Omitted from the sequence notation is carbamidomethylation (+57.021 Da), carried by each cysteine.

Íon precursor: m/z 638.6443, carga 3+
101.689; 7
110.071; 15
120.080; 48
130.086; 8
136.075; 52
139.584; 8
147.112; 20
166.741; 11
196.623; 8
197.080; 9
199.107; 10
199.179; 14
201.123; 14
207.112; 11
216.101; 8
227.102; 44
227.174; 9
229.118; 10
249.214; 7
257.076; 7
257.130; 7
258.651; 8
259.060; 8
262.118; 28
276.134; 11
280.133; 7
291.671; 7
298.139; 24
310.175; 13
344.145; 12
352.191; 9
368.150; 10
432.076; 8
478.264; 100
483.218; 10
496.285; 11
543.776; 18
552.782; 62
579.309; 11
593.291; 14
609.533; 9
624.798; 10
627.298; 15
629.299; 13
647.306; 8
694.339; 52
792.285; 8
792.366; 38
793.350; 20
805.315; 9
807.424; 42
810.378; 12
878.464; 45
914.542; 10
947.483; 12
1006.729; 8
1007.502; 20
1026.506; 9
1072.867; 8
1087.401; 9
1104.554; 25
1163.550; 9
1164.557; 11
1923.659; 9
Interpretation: FNTGLGGYPEAITDPAYK
Match confidence: 99%
Competing matches: n/a
Modified residues: none
Elemental formula: C88H128N20O28
Monoisotopic mass: 1912.9207 Da
Precursor mass error: -5.0 ppm
Explained intensity: 65%
Bond coverage: 10 of 17
Source protein: Carbamoyl-phosphate synthase [ammonia], mitochondrial (CPS1, P31327)
Location: 73-90
Neutral mass: 1912.911 Da
Residues whose order the peaks leave open: F1-N2, T3-Y8, P15-A16
Identified fragments: {"immonium F": 120.080, "y1-17": 130.086, "immonium Y": 136.075, "y1": 147.112, "internal PE-28": 199.107, "internal PE": 227.102, "b2": 262.118, "internal PEA": 298.139, "y2": 310.175, "y4": 478.264, "y10-18^2+": 543.776, "y10^2+": 552.782, "y5": 593.291, "internal PEAITD": 627.298, "b7-18": 629.299, "y6": 694.339, "b8-18": 792.366, "b8-17": 793.350, "y7": 807.424, "b8": 810.378, "y8": 878.464, "y9": 1007.502, "y10": 1104.554}

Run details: The sample derives from Homo sapiens. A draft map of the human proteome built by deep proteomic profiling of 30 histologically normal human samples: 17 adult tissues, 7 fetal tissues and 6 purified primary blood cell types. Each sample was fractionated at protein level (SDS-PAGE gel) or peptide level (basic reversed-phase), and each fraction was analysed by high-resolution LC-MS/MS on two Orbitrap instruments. Sample conditions: clinical group: histologically normal; time: adult; material: liver; extract: basic reversed-phase peptide fractionation; method: basic reversed-phase fractionation, LTQ Orbitrap Velos; fraction: 13. Spectra were acquired by HCD fragmentation.